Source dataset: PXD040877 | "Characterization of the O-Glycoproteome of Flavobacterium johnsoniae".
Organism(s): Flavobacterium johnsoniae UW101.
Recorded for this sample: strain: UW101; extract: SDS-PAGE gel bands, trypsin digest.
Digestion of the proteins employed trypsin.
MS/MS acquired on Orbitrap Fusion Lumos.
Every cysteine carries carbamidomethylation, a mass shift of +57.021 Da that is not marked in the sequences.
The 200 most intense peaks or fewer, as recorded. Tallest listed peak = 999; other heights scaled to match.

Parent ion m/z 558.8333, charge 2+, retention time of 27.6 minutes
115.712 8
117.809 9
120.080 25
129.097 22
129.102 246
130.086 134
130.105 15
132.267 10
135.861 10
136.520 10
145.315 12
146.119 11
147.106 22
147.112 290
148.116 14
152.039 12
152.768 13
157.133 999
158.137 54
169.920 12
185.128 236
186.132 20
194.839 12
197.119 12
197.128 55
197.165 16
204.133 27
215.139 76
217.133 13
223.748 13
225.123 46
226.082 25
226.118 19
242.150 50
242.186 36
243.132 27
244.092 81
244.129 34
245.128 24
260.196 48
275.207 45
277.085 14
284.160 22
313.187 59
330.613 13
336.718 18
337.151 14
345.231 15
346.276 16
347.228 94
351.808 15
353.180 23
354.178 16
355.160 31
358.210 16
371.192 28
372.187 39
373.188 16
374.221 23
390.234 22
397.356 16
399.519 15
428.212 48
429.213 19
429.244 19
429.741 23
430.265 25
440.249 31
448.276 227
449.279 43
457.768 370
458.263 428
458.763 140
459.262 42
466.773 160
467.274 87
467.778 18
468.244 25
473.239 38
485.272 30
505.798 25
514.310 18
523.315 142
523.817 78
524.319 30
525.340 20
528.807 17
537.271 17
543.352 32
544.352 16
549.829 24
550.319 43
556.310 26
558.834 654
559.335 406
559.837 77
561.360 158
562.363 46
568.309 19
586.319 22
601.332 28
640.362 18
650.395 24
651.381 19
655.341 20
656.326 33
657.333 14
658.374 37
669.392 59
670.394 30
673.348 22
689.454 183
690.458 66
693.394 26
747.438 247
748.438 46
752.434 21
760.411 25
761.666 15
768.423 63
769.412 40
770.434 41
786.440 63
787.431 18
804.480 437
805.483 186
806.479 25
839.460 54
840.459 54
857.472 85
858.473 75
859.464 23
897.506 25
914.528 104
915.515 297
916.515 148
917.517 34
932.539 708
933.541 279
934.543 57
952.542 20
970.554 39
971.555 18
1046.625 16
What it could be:
- AIQDKITSLK [99%]
Modified residues: none; Chemical formula: C49H89N13O16; Backbone bonds with an ion: 9 of 9; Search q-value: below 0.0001; Source protein: Hypothetical lipoprotein (Fjoh_0069, A5FNV5); Neutral mass: 1115.652 Da; Order not fixed by the main ion series: none
Peak annotations: 147.112 (y1); 260.196 (y2); 347.228 (y3); 448.276 (y4); 561.360 (y5); 689.454 (y6); 345.231 (y6++); 804.480 (y7); 932.539 (y8); 466.773 (y8++); 523.315 (y9++); 185.128 (b2); 313.187 (b3); 428.212 (b4); 556.310 (b5); 669.392 (b6); 770.434 (b7); 857.472 (b8); 429.244 (b8++); 970.554 (b9); 129.102 (y1-H2O); 130.086 (y1-NH3); 242.186 (y2-H2O); 430.265 (y4-H2O); 543.352 (y5-H2O); 336.718 (y6-NH3++); 914.528 (y8-H2O); 915.515 (y8-NH3); 457.768 (y8-H2O++); 458.263 (y8-NH3++); 514.310 (y9-H2O++); 651.381 (b6-H2O); 752.434 (b7-H2O); 839.460 (b8-H2O); 952.542 (b9-H2O); 157.133 (a2); 549.829 (parent-H2O++); 550.319 (parent-NH3++); 558.834 (parent++); 197.128 (internal IT-H2O); 215.139 (internal IT); 242.150 (internal IQ); 244.092 (internal QD); 244.129 (internal DK); 372.187 (internal QDK); 485.272 (internal IQDK); 130.105 (y1-H2O iso1); 148.116 (y1 iso1); 158.137 (a2 iso1); 186.132 (b2 iso1); 373.188 (internal QDK iso1); 429.213 (b4 iso1); 449.279 (y4 iso1); 458.763 (y8-NH3++ iso1); 459.262 (y8-NH3++ iso2); 467.274 (y8++ iso1); 467.778 (y8++ iso2); 523.817 (y9++ iso1); 524.319 (y9++ iso2); 544.352 (y5-H2O iso1); 559.335 (parent++ iso1); 559.837 (parent++ iso2); 562.363 (y5 iso1); 670.394 (b6 iso1); 690.458 (y6 iso1); 805.483 (y7 iso1); 806.479 (y7 iso2); 840.459 (b8-H2O iso1); 858.473 (b8 iso1); 916.515 (y8-NH3 iso1); 917.517 (y8-NH3 iso2); 933.541 (y8 iso1); 934.543 (y8 iso2); 971.555 (b9 iso1)